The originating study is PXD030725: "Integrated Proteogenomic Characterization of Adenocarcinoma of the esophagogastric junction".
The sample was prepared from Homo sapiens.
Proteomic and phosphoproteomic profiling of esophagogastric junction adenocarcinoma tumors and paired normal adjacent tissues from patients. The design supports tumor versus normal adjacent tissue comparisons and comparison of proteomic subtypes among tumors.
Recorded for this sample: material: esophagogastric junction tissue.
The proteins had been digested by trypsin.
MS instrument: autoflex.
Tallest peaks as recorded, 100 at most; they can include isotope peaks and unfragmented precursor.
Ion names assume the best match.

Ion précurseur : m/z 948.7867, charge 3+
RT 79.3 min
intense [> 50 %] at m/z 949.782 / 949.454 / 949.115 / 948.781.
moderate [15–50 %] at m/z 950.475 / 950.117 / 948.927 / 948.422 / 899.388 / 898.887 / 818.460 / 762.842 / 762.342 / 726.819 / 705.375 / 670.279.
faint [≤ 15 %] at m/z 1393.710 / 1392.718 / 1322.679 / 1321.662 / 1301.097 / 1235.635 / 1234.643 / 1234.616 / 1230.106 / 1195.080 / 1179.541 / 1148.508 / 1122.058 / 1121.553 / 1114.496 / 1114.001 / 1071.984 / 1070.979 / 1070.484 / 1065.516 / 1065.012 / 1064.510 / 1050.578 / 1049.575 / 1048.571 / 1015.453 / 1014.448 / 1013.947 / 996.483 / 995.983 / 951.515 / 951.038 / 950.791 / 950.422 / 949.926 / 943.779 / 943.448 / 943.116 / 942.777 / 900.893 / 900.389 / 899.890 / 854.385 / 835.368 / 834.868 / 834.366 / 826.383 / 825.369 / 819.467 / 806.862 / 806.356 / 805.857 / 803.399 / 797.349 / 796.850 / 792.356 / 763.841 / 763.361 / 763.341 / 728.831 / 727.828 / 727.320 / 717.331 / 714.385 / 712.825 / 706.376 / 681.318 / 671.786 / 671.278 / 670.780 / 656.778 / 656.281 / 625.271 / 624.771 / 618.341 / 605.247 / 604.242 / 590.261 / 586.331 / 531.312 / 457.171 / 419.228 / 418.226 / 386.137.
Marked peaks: 418.226 y4 | 531.312 y5 | 618.341 y6 | 705.375 y7 | 818.460 y8 | 1048.571 y10 | 1234.643 y12 | 1321.662 y13 | 995.983 y19++ | 1064.510 y20++ | 1230.106 y23++ | 386.137 b3 | 457.171 b4 | 604.242 b5 | 717.331 b6 | 854.385 b7 | 590.261 b10++ | 670.279 b11++ | 726.819 b12++ | 762.342 b13++ | 805.857 b14++ | 834.366 b15++ | 898.887 b16++ | 1013.947 b18++ | 1070.484 b19++ | 1114.001 b20++ | 796.850 b14-H2O++ | 825.369 b15-H2O++ | 1148.508 b21-H2O++ | 942.777 precursor-H2O+++ | 943.116 precursor-NH3+++ | 948.781 precursor+++ | 419.228 y4 isotope | 605.247 b5 isotope | 670.780 b11++ isotope | 671.278 b11++ 2nd isotope | 706.376 y7 isotope | 727.320 b12++ isotope | 762.842 b13++ isotope | 763.341 b13++ 2nd isotope | 763.841 b13++ 3rd isotope | 797.349 b14-H2O++ isotope | 806.356 b14++ isotope | 806.862 b14++ 2nd isotope | 819.467 y8 isotope | 834.868 b15++ isotope | 835.368 b15++ 2nd isotope | 899.388 b16++ isotope | 899.890 b16++ 2nd isotope | 900.389 b16++ 3rd isotope | 943.448 precursor-NH3+++ isotope | 943.779 precursor-NH3+++ 2nd isotope | 949.115 precursor+++ isotope | 949.454 precursor+++ 2nd isotope | 949.782 precursor+++ 3rd isotope | 996.483 y19++ isotope | 1014.448 b18++ isotope | 1049.575 y10 isotope | 1050.578 y10 2nd isotope | 1065.012 y20++ isotope | 1065.516 y20++ 2nd isotope | 1070.979 b19++ isotope | 1114.496 b20++ isotope
Match: C(pyrocam)ELAFLHTSHC(cam)LASGEVMISSLGDVK (0.70); alternatively another sequence or form (0.30)
Observed mass: 2843.338 Da